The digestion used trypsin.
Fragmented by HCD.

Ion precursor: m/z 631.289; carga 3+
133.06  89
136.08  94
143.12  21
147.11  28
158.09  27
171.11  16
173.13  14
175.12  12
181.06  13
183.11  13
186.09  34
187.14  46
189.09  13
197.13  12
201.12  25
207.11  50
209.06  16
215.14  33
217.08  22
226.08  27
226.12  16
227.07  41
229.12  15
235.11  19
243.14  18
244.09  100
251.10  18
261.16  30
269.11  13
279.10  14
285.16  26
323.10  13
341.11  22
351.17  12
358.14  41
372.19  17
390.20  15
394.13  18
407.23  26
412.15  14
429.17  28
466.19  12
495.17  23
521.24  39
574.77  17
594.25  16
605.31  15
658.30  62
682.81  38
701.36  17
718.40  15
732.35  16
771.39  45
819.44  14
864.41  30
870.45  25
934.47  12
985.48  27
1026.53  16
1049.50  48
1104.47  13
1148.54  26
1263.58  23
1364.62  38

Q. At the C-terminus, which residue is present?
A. K = lysine.

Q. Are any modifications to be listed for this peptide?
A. No, none to report.

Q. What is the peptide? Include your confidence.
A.
1. DQNAVTDYDVLHMENK (99%)

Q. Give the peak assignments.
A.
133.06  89 [?]
136.08  94 [Imm-Y]
143.12  21 [int(AV-28)]
147.11  28 [y1]
158.09  27 [int(NA-28)]
171.11  16 [int(AV)]
173.13  14 [int(VT-28)]
175.12  12 [?]
181.06  13 [?]
183.11  13 [int(VT-18)]
186.09  34 [int(NA)]
187.14  46 [?]
189.09  13 [int(TD-28)]
197.13  12 [?]
201.12  25 [int(VT)]
207.11  50 [?]
209.06  16 [?]
215.14  33 [?]
217.08  22 [int(TD)]
226.08  27 [b2-18]
226.12  16 [?]
227.07  41 [b2-17]
229.12  15 [?]
235.11  19 [?]
243.14  18 [?]
244.09  100 [b2]
251.10  18 [int(DY-28)]
261.16  30 [y2]
269.11  13 [int(HM)]
279.10  14 [int(DY)]
285.16  26 [int(NAV)]
323.10  13 [?]
341.11  22 [b3-17]
351.17  12 [?]
358.14  41 [b3]
372.19  17 [y3-18]
390.20  15 [y3]
394.13  18 [int(DYD)]
407.23  26 [?]
412.15  14 [b4-17]
429.17  28 [b4]
466.19  12 [?]
495.17  23 [int(TDYD)]
521.24  39 [y4]
574.77  17 [y9^2]
594.25  16 [?]
605.31  15 [?]
658.30  62 [y5]
682.81  38 [y11^2]
701.36  17 [?]
718.40  15 [?]
732.35  16 [y12^2]
771.39  45 [y6]
819.44  14 [?]
864.41  30 [?]
870.45  25 [y7]
934.47  12 [?]
985.48  27 [y8]
1026.53  16 [?]
1049.50  48 [?]
1104.47  13 [?]
1148.54  26 [y9]
1263.58  23 [y10]
1364.62  38 [y11]

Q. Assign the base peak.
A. m/z 244.09 is due to b2, that is, the first 2 residues (DQ), charge 1+.

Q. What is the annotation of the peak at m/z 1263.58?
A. For m/z 1263.58, the assignment is y10: the last 10 residues (DYDVLHMENK), charge 1+.